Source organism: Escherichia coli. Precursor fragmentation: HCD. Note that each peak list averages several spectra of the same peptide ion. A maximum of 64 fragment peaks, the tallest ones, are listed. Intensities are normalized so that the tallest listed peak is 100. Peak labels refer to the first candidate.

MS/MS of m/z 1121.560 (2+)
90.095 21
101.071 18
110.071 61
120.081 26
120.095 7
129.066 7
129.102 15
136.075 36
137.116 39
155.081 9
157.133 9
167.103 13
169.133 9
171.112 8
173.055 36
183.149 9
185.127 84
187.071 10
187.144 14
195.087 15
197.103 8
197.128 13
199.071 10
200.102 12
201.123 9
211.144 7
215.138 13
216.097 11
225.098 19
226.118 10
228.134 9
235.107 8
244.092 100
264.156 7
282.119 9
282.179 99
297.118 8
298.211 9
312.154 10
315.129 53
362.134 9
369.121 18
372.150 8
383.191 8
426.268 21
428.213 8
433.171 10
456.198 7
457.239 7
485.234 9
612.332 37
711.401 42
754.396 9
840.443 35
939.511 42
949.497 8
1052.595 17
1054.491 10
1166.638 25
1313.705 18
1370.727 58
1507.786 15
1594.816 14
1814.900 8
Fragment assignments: b3 at 244.092, y1 at 185.127, imm. H at 110.071, y12 at 1370.727, b4 at 315.129, y6 at 711.401, y8 at 939.511, y5 at 612.332, imm. Y at 136.075, b2 at 173.055, y7 at 840.443, imm. F at 120.081, y10 at 1166.638, y3 at 426.268, internal-SH at 225.098, y11 at 1313.705, imm. Q at 101.071, y9 at 1052.595, internal-HG at 195.087, y13 at 1507.786, y14 at 1594.816, internal-GAA at 200.102, a3 at 216.097, internal-GE at 187.071, y2 at 298.211, y13(2+) at 754.396, internal-NI at 228.134, b6 at 485.234, internal-SHG at 282.119, internal-SH-CO at 197.103, b5 at 428.213, y16 at 1814.900, internal-LG at 171.112, b4-H2O at 297.118, b10-H2O(2+) at 456.198, a6 at 457.239, internal-GA at 129.066
Candidates, best first:
- DGAALGYSHGFNIVEVGEQIR[Label:13C(6)15N(4)] (99%)
Mods: a heavy SILAC label on R21 | Molecular formula: C92[13C]6H150N24[15N]4O32 | Backbone bonds with an ion: 18 of 20 | Order not fixed by the main ion series: D1-G2, G17-E18